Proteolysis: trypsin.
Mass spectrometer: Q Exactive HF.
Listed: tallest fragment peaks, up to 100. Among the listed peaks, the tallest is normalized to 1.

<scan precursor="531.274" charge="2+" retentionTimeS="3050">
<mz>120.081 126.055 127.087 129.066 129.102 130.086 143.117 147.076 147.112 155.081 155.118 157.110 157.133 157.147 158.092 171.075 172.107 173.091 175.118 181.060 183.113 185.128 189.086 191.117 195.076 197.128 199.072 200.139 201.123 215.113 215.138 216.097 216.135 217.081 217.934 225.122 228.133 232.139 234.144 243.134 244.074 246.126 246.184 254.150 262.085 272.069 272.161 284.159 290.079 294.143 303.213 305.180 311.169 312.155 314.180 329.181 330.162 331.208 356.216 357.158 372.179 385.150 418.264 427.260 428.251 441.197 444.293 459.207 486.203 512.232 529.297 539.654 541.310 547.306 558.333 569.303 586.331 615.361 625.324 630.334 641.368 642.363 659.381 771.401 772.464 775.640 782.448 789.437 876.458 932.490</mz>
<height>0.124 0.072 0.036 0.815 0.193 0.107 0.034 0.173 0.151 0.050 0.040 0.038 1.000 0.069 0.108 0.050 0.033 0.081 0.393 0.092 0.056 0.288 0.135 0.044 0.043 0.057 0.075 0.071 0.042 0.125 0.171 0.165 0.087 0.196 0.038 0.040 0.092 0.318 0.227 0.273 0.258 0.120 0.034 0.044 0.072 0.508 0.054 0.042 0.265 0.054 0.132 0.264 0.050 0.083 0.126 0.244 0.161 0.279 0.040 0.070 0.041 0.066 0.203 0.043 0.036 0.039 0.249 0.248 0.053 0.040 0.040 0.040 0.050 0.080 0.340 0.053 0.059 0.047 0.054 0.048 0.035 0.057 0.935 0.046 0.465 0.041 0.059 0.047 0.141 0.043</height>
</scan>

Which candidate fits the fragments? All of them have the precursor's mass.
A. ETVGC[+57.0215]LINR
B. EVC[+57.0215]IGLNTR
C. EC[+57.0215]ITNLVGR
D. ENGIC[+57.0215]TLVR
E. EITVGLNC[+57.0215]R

Option: C; peptide: EC[+57.0215]ITNLVGR. Series b and y, matched ions: 3 for A, 2 for B, 9 for C, 2 for D and 3 for E.

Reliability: 99%
Peak annotations: y1-H2O at 157.110 | y1-NH3 at 158.092 | y1 at 175.118 | y2-NH3 at 215.113 | y2 at 232.139 | a2 at 262.085 | b2-H2O at 272.069 | b2 at 290.079 | int(ITN-H2O) at 311.169 | y3-NH3 at 314.180 | int(ITN) at 329.181 | y3 at 331.208 | b3-H2O at 385.150 | y4-NH3 at 427.260 | int(TNLV) at 428.251 | y4 at 444.293 | b4-H2O at 486.203 | y5-NH3 at 541.310 | y5 at 558.333 | y6-H2O at 641.368 | y6 at 659.381 | y7 at 772.464 | y8 at 932.490
Probable co-eluting peptide: ALSELEIASK (2+, m/z 530.80): y1 at 147.112 | b2 at 185.128 | y2 at 234.144 | b3 at 272.161 | y3 at 305.180 | y4 at 418.264 | y5 at 547.306 | y7 at 789.437 | y8 at 876.458